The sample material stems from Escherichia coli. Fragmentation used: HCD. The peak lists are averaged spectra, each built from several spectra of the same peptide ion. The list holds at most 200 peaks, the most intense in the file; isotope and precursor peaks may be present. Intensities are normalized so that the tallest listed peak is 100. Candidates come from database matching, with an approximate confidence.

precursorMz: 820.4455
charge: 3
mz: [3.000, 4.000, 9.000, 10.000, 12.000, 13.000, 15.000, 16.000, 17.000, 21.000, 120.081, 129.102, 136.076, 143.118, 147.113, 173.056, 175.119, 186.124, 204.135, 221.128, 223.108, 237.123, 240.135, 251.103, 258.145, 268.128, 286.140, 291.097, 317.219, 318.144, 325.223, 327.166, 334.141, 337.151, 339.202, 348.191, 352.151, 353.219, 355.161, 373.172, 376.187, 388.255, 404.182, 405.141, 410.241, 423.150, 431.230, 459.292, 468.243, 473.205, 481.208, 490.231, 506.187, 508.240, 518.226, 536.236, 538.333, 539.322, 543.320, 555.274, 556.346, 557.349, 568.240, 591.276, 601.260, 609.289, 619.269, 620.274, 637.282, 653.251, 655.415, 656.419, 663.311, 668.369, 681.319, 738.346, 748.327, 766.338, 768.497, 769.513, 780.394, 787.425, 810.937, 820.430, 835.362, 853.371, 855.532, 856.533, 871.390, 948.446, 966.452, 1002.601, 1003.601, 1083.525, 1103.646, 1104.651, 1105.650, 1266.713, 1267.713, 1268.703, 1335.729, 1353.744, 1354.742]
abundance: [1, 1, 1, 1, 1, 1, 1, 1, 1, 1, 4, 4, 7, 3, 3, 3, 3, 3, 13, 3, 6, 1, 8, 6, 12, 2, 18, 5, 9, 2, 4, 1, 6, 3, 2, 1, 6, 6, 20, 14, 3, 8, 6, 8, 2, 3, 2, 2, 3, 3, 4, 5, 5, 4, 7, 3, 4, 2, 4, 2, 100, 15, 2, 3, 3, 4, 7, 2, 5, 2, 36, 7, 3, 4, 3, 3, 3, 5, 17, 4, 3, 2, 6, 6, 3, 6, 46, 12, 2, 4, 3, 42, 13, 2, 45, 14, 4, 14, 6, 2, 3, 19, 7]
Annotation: 147.113 y1 | 204.135 y2 | 317.219 y3 | 388.255 y4 | 459.292 y5 | 556.346 y6 | 655.415 y7 | 768.497 y8 | 855.532 y9 | 1002.601 y10 | 1103.646 y11 | 1266.713 y12 | 1353.744 y13 | 129.102 y1-H2O | 186.124 y2-H2O | 539.322 y6-NH3 | 543.320 y11-H2O²⁺ | 1335.729 y13-H2O | 668.369 y13-H2O²⁺ | 810.937 y16-H2O²⁺ | 173.056 int. DG | 223.108 int. SY-CO | 240.135 int. PAA | 251.103 int. SY | 258.145 int. GIS | 286.140 int. DGI | 334.141 int. SYT-H2O | 339.202 int. VPAA | 348.191 int. FSI | 352.151 int. SYT | 353.219 int. PAAL | 373.172 int. DGIS | 410.241 int. PAALG | 120.081 imm. F | 136.076 imm. Y | 557.349 y6 13C | 656.419 y7 13C | 769.513 y8 13C | 856.533 y9 13C | 1003.601 y10 13C | 1104.651 y11 13C | 1105.650 y11 13C2 | 1267.713 y12 13C | 1268.703 y12 13C2 | 1354.742 y13 13C
What it could be:
#1 LPFTYAKDGISYTFSIVPAALGK, 0.99
Modified residues: none
Molecular formula: C118H179N25O32
Calculated mass: 2458.3148 Da
Bonds covered: 13 of 22
From protein: PFL-like enzyme TdcE (tdcE, P42632)
Protein's organism: Escherichia coli